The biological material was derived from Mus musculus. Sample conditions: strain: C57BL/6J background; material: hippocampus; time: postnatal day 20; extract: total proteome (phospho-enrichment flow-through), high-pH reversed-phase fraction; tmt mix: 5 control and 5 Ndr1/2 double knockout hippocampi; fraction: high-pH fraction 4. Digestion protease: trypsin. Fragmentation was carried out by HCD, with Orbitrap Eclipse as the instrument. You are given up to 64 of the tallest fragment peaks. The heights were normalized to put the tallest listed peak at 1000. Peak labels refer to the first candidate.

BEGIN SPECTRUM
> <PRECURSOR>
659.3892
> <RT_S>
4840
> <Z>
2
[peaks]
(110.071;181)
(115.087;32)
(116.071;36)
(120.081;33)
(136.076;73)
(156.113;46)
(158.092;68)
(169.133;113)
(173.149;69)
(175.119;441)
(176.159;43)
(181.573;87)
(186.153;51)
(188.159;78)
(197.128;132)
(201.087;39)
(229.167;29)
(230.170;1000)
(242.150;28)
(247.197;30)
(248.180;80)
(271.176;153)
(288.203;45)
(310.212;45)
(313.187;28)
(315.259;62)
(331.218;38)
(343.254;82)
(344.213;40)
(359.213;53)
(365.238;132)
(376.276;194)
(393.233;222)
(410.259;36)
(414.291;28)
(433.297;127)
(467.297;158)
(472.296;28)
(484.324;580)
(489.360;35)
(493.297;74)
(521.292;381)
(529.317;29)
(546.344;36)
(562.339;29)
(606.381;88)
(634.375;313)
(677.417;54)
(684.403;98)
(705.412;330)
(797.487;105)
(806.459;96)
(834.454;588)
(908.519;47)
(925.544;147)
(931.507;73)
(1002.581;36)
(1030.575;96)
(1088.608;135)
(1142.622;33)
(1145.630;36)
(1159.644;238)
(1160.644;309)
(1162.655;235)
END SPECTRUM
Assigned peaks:
136.076 → immonium Y
158.092 → y_1-NH3
169.133 → int. PV-CO
175.119 → y_1
197.128 → int. PV
201.087 → int. AE
230.170 → whole tag
242.150 → int. QL
271.176 → y_2-NH3
288.203 → y_2
310.212 → int. PVI
313.187 → int. QLA
365.238 → a_1
393.233 → b_1
467.297 → y_4-NH3
484.324 → y_4
493.297 → a_2
521.292 → b_2
606.381 → a_3
634.375 → b_3
677.417 → a_4
684.403 → y_6
705.412 → b_4
797.487 → y_7
806.459 → a_5
834.454 → b_5
908.519 → y_8-NH3
925.544 → y_8
931.507 → b_6
1002.581 → a_7
1030.575 → b_7
Proposed sequence: [TMT6plex]-YQLAEPVIR (confidence 0.99)
Modified residues: a TMT 6/10/11-plex tag on the N-terminus
Molecular formula: C58[13C]4H101N14[15N]O16
Calculated mass: 1316.7655 Da
Mass error: -1.3 ppm
Matched intensity: 69%
Bonds covered: 8 of 8
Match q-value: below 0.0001
Protein's organism: Mus musculus
Stretches of unproven order: none